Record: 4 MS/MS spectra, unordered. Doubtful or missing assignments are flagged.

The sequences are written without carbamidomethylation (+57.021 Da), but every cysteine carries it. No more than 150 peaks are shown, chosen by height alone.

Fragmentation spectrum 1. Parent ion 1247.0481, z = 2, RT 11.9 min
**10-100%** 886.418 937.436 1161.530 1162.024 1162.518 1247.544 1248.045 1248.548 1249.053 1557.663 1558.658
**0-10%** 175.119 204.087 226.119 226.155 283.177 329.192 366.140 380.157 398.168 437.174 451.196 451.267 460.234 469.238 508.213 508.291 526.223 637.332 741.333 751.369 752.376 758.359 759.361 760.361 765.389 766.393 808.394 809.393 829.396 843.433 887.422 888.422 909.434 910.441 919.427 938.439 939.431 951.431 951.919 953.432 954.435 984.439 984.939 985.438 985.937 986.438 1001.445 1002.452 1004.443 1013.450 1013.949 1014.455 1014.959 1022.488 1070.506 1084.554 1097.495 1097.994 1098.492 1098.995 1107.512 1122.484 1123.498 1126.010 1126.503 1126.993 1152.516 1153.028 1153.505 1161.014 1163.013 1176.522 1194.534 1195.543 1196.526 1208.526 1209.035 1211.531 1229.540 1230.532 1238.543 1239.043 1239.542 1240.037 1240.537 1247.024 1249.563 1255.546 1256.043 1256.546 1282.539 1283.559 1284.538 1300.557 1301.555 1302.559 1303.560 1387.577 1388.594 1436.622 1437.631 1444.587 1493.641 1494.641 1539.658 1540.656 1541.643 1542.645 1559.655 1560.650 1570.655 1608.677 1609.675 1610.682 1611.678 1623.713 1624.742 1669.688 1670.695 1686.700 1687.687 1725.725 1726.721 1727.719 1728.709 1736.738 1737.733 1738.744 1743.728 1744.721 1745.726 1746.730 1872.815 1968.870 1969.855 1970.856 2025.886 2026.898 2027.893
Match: GDAGPAGPKGEP[Oxidation]GSP[Oxidation]GENGAP[Oxidation]GQMGPR - 40%
Explained peaks: 175.119 y1, 226.119 internal AGP, 283.177 internal GPK, 329.192 y3, 380.157 b5-H2O, 398.168 b5, 451.196 b6-H2O, 451.267 internal PAGPK, 460.234 y4, 508.213 b7-H2O, 508.291 internal PAGPKG, 526.223 b7, 741.333 y7-NH3, 751.369 b9, 752.376 b9 13C, 758.359 y7, 759.361 y7 13C, 760.361 y7 13C2, 808.394 b10, 809.393 b10 13C, 829.396 y8, 886.418 y9, 887.422 y9 13C, 888.422 y9 13C2, 919.427 b11-H2O, 937.436 b11, 938.439 b11 13C, 953.432 b22(2+), 984.439 y20(2+), 1004.443 y21-NH3(2+), 1107.512 b13, 1152.516 y25-NH3(2+), 1153.028 y25-NH3(2+) 13C, 1161.014 y25(2+), 1176.522 b14-H2O, 1194.534 b14, 1195.543 b14 13C, 1238.543 precursor-NH3(2+), 1239.043 precursor-NH3(2+) 13C, 1239.542 precursor-NH3(2+) 13C2, 1240.037 precursor-NH3(2+) 13C3, 1282.539 y13-NH3, 1493.641 b17, 1494.641 b17 13C, 1539.658 y16-NH3, 1540.656 y16-NH3 13C, 1725.725 y18-NH3, 1726.721 y18-NH3 13C, 1727.719 y18-NH3 13C2, 1728.709 y18-NH3 13C3

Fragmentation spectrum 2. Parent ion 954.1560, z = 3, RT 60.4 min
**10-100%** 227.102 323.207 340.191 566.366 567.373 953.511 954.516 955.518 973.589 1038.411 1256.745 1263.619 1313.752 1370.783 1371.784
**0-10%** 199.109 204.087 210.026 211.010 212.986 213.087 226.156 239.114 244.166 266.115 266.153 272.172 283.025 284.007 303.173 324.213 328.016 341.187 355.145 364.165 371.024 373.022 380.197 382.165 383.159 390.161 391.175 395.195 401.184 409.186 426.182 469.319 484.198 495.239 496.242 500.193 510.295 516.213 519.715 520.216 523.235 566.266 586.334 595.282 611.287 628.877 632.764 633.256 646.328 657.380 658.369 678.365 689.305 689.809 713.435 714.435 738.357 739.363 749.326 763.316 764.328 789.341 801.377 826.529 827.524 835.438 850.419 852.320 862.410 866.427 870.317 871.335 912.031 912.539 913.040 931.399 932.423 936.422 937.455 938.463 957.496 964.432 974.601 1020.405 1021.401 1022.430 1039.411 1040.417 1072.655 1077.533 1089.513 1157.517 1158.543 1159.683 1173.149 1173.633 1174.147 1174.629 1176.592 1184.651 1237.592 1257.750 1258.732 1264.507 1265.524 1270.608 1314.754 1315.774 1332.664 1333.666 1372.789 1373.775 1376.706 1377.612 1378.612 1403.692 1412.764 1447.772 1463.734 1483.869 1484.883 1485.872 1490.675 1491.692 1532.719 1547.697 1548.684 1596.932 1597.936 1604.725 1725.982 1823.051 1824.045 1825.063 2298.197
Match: THTCPP[Oxidation]CPAPELLGGPSVFLFPPKPK - 30%; alternatively THTCP[Oxidation]PCPAPELLGGPSVFLFPPKPK - 30%
Positional isomers that this scan does not fully resolve.
Explained peaks (first sequence): 199.109 internal PE-CO, 226.156 y2-H2O, 227.102 internal PE, 239.114 b2, 244.166 y2, 323.207 internal PPK, 324.213 internal PPK 13C, 395.195 internal PAPE, 426.182 internal CPAP, 469.319 y4, 484.198 b8(2+), 500.193 b4, 510.295 internal PELLG, 519.715 b9(2+), 520.216 b9(2+) 13C, 566.366 y5, 567.373 y5 13C, 628.877 y11(2+), 632.764 b11(2+), 657.380 y12(2+), 689.305 b12(2+), 689.809 b12(2+) 13C, 713.435 y6, 714.435 y6 13C, 826.529 y7, 852.320 b7-H2O, 870.317 b7, 912.031 y17(2+), 912.539 y17(2+) 13C, 913.040 y17(2+) 13C2, 973.589 y8, 974.601 y8 13C, 1020.405 b9-H2O, 1021.401 b9-H2O 13C, 1038.411 b9, 1039.411 b9 13C, 1040.417 b9 13C2, 1072.655 y9, 1159.683 y10, 1256.745 y11, 1257.750 y11 13C, 1264.507 b11, 1313.752 y12, 1314.754 y12 13C, 1370.783 y13, 1371.784 y13 13C, 1372.789 y13 13C2, 1377.612 b12, 1378.612 b12 13C, 1483.869 y14, 1484.883 y14 13C, 1490.675 b13, 1547.697 b14, 1596.932 y15, 1597.936 y15 13C, 1604.725 b15, 1725.982 y16, 1823.051 y17, 1824.045 y17 13C, 1825.063 y17 13C2

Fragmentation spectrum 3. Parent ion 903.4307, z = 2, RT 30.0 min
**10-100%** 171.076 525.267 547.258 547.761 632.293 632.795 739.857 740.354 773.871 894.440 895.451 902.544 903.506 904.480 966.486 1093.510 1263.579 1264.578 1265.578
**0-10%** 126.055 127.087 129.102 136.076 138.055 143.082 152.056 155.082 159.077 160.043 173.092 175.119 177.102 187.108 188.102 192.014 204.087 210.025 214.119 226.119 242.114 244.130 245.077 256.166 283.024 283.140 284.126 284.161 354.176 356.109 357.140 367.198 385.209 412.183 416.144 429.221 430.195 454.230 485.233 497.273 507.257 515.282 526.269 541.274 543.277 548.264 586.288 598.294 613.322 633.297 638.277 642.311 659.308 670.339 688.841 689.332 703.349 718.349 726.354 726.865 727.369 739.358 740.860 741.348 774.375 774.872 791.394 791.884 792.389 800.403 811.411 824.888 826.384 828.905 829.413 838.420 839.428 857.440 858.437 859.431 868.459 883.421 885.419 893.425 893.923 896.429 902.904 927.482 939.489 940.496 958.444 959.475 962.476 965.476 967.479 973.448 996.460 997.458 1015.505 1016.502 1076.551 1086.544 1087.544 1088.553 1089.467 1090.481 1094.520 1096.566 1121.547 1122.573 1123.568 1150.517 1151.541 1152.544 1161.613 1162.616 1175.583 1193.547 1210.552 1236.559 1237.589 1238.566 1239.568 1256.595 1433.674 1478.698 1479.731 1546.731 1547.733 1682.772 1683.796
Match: TGTP[Oxidation]GLP[Oxidation]GPP[Oxidation]GPMGPPGDR - 75%
Explained peaks: 127.087 internal GP-CO, 143.082 internal P[Oxidation]G-CO, 155.082 internal GP, 159.077 b2, 171.076 internal P[Oxidation]G, 175.119 y1, 242.114 b3-H2O, 284.161 internal P[Oxidation]GL, 385.209 internal TP[Oxidation]GL, 412.183 b5-H2O, 430.195 b5, 454.230 internal P[Oxidation]GLP[Oxidation]G, 515.282 a6, 525.267 b6-H2O, 526.269 b6-H2O 13C, 541.274 y5, 543.277 b6, 547.258 y11(2+), 547.761 y11(2+) 13C, 548.264 y11(2+) 13C2, 598.294 y6, 632.293 y13(2+), 632.795 y13(2+) 13C, 633.297 y13(2+) 13C2, 688.841 y14(2+), 773.871 y16(2+), 774.375 y16(2+) 13C, 774.872 y16(2+) 13C2, 792.389 b9-H2O, 826.384 y8, 996.460 y10, 997.458 y10 13C, 1093.510 y11, 1094.520 y11 13C, 1263.579 y13, 1264.578 y13 13C, 1265.578 y13 13C2, 1433.674 y15, 1546.731 y16, 1547.733 y16 13C

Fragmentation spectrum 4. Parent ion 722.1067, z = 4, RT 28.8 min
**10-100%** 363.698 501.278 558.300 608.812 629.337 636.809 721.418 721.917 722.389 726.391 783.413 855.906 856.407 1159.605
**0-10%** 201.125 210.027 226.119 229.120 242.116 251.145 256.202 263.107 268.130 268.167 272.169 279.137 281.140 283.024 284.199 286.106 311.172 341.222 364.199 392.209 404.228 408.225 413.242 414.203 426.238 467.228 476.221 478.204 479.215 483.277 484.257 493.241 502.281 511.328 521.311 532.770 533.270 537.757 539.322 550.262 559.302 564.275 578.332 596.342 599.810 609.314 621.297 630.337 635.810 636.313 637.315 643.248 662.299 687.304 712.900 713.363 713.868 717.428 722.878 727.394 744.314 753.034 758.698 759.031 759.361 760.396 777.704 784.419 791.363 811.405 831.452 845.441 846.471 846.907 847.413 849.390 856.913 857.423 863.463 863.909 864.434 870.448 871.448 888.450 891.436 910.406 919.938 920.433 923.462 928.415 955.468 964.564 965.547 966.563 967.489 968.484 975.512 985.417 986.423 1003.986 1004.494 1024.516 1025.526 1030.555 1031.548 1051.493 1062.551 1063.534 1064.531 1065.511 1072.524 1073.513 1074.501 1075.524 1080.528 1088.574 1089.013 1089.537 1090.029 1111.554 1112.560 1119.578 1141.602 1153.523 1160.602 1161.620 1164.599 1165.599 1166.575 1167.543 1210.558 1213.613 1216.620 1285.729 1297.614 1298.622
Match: GLTGPIGPP[Oxidation]GP[Oxidation]AGAP[Oxidation]GDKGESGPSGPAGPTGAR - 45%; alternatively GLTGPIGP[Oxidation]P[Oxidation]GPAGAP[Oxidation]GDKGESGPSGPAGPTGAR - 15%; alternatively GLTGPIGP[Oxidation]PGP[Oxidation]AGAP[Oxidation]GDKGESGPSGPAGPTGAR - 10%
Positional isomers that this scan does not fully resolve.
Explained peaks (first sequence): 226.119 internal GPA, 242.116 internal GP[Oxidation]A, 251.145 y5(2+), 268.130 internal GPP[Oxidation], 268.167 internal GPI, 286.106 internal P[Oxidation]GD, 311.172 b4-H2O, 363.698 y8(2+), 364.199 y8(2+) 13C, 392.209 y9(2+), 404.228 y4, 408.225 b5-H2O, 414.203 internal P[Oxidation]GDK, 426.238 b5, 467.228 internal PSGPAG, 483.277 y5-H2O, 484.257 y11(2+), 501.278 y5, 502.281 y5 13C, 511.328 a6, 521.311 b6-H2O, 539.322 b6, 558.300 y6, 559.302 y6 13C, 578.332 b7-H2O, 596.342 b7, 629.337 y7, 630.337 y7 13C, 713.363 y16(2+), 713.868 y16(2+) 13C, 726.391 y8, 727.394 y8 13C, 783.413 y9, 784.419 y9 13C, 845.441 b10-H2O, 846.907 y19-H2O(2+), 847.413 y19-H2O(2+) 13C, 855.906 y19(2+), 856.407 y19(2+) 13C, 856.913 y19(2+) 13C2, 857.423 y19(2+) 13C3, 863.463 b10, 870.448 y10, 871.448 y10 13C, 891.436 y20(2+), 919.938 y21(2+), 920.433 y21(2+) 13C, 955.468 y22(2+), 967.489 y11, 968.484 y11 13C, 1024.516 y12, 1025.526 y12 13C, 1080.528 b25(2+), 1111.554 y13, 1112.560 y13 13C, 1297.614 y15, 1298.622 y15 13C

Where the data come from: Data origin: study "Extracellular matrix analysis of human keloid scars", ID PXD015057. Sample source (organism): Homo sapiens. The protease here was trypsin. Spectra from Q Exactive.